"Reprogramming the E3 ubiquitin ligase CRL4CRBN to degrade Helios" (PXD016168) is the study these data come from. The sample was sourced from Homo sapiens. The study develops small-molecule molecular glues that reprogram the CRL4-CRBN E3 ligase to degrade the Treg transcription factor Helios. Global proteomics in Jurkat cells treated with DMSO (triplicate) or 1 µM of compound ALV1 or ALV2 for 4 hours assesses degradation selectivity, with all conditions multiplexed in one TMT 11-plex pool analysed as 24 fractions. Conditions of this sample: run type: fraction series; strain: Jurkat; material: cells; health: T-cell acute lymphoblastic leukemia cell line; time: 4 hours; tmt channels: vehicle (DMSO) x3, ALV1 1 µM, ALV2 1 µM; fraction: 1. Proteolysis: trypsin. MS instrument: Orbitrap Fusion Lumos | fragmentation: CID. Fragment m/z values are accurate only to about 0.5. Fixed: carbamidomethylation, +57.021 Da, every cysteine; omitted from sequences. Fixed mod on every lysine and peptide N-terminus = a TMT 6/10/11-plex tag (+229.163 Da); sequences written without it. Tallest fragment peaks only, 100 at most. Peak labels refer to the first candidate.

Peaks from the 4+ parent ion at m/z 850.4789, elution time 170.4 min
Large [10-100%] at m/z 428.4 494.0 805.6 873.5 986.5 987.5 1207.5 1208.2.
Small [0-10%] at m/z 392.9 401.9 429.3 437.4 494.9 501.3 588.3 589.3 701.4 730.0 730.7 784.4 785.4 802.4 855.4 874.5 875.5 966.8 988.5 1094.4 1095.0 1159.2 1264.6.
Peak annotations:
  1094.4 y(18)++
  730.0 y(18)+++
  1207.5 y(20)++ +PE
  501.3 b(3)+ +AAE
  588.3 b(4)+ +S
  701.4 b(5)+ +L
  802.4 b(6)+ +T
  873.5 b(7)+ +A
  437.4 b(7)++
  986.5 b(8)+ +I
  494.0 b(8)++
  784.4 b(6)-H2O+
  428.4 b(7)-H2O++
  589.3 b(4)+ M+1
  874.5 b(7)+ M+1
  987.5 b(8)+ M+1
Call: AAESLTAIPEPASPQLLETPIHASQIQK (prob. 90%)
PTMs: only the fixed ones | Elemental formula: C146[13C]8H254N36[15N]2O47 | Calculated mass: 3397.8863 Da | Mass error: +0.1 ppm | Cleavages seen: 7 of 27 | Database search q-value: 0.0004 | Organism: Homo sapiens | Observed mass: 3397.886 Da | Residues whose order the peaks leave open: A1-E3, P9-E10, P11-K28